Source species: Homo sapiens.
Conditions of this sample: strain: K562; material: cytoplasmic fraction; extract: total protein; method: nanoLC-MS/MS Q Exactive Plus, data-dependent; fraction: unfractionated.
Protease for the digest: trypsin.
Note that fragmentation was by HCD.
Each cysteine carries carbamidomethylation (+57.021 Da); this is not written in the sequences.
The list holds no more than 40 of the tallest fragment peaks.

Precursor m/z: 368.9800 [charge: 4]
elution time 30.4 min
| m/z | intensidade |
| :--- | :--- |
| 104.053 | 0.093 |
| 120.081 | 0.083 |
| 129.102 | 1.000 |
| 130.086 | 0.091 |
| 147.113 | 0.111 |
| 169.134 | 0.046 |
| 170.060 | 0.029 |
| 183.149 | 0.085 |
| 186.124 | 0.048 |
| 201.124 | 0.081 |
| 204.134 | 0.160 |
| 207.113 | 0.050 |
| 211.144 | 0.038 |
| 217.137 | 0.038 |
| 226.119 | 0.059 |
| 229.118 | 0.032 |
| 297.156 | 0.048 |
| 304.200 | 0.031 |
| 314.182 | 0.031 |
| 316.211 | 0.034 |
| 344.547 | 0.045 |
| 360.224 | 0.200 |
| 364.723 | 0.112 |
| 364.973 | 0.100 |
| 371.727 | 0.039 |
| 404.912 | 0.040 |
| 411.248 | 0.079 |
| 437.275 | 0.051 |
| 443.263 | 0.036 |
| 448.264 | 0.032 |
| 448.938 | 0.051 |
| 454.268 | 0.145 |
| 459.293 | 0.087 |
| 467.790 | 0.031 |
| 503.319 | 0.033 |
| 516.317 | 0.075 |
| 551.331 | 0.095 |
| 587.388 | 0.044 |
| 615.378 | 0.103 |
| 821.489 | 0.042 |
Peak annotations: y1 +K at 147.11, y2 +G at 204.13, y4 +GV at 360.22, y5 +V at 459.29, y6 +K at 587.39, y8 +SF at 821.49, y8(2+) at 411.25, y9(2+) +L at 467.79, y10(2+) +P at 516.32, y10(3+) at 344.55, y13(3+) +NAK at 448.94, b3 +KNA at 314.18, y1-18 at 129.10, y1-17 at 130.09, y2-18 at 186.12, b2-17 at 226.12, b3-17 at 297.16, parent-17(4+) at 364.72, imm. F at 120.08, parent-17(4+) M+1 at 364.97
Candidate: KNAKPLSFKVGVGK
Confidence in the match: firm
Elemental formula: C68H117N19O17; Error: +2.3 ppm; Share of listed intensity explained: 69%; Backbone bonds with an ion: 10 of 13; Neutral mass: 1471.891 Da; Order not fixed by the main ion series: N2-A3, S7-F8, G11-V12